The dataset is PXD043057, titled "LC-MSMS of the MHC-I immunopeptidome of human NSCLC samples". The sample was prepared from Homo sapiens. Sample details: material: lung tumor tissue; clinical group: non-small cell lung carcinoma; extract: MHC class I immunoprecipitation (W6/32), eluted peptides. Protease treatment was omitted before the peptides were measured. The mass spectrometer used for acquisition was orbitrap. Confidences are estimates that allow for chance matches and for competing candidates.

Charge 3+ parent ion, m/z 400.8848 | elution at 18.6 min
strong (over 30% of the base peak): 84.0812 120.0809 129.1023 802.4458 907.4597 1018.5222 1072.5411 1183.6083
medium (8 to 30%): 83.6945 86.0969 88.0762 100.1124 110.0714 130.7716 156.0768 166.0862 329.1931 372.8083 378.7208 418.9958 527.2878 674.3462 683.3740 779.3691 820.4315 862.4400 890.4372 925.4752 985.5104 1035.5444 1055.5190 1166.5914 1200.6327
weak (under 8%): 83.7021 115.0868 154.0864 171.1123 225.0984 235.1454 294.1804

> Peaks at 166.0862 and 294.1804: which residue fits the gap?
The gap equals 128.0942 and corresponds to lysine (K), which has a residue mass of 128.0950.

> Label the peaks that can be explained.
84.0812 (immonium K-NH3) | 110.0714 (immonium H) | 120.0809 (immonium F) | 166.0862 (y(1)) | 294.1804 (y(2)) | 890.4372 (b(7)-NH3) | 907.4597 (b(7)) | 985.5104 (y(7)) | 1018.5222 (b(8)-NH3) | 1035.5444 (b(8)) | 1055.5190 (y(8)-NH3) | 1072.5411 (y(8)) | 1200.6327 (prec)

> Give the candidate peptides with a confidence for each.
KSHFRNHKF (prob. 98%)

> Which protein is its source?
Tight junction-associated protein 1 (TJAP1, Q5JTD0), residues 183 to 191.

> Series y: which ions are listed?
y1, y2, y7 and y8.

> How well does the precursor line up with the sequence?
Taking 400.8843 as the calculated m/z, the error equals +1.1 ppm.

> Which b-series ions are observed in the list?
b7 and b8.